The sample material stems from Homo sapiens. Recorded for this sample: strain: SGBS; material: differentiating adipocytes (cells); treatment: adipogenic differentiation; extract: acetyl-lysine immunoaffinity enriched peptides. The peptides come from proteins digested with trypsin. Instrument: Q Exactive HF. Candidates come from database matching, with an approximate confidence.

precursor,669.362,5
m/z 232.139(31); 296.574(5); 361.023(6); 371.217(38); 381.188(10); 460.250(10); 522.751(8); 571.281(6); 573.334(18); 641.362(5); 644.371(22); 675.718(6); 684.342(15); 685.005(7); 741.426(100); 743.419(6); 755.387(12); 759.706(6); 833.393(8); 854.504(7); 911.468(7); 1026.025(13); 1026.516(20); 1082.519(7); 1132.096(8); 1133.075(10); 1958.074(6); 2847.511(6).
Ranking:
1. VLLSLEHGLWAPNLHFHSPNPEIPALLDGR | 0.60
Peak annotations: 232.139 -> y2; 460.250 -> y4; 573.334 -> y5; 644.371 -> y6; 741.426 -> y7; 371.217 -> y7^2+; 854.504 -> y8; 1132.096 -> b20^2+